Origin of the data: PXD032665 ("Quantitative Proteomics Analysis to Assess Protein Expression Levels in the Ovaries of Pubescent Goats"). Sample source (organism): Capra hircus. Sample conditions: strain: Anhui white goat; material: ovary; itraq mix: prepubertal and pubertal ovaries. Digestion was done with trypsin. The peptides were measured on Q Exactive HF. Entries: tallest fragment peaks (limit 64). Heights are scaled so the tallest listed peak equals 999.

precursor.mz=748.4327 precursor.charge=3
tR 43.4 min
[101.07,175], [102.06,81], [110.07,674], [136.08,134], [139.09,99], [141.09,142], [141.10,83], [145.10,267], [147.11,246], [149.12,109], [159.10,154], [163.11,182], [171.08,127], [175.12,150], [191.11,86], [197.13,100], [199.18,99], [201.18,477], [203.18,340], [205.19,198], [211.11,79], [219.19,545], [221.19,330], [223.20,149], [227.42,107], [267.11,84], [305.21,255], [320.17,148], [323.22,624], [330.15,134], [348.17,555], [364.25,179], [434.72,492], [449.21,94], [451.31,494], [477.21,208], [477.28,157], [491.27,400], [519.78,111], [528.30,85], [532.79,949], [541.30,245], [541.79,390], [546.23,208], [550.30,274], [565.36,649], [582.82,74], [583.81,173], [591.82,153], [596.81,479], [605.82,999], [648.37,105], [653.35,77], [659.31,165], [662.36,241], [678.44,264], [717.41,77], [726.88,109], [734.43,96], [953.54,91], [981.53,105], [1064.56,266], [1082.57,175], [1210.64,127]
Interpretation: (+304.21)-Q(-17.03)VHESLTQLELINK(+304.21) (likely)
Measured neutral mass: 2242.276 Da
Fragment matches: 101.07 = imm(Q) | 102.06 = imm(E) | 110.07 = imm(H) | 267.11 = internal-HE | 434.72 = b5++ | 451.31 = y1 | 491.27 = b6++ | 532.79 = b7-H2O++ | 541.79 = b7++ | 565.36 = y2 | 596.81 = b8-H2O++ | 605.82 = b8++ | 653.35 = b9-H2O++ | 662.36 = b9++ | 678.44 = y3 | 726.88 = b10++ | 981.53 = b6 | 1064.56 = b7-H2O | 1082.57 = b7 | 1210.64 = b8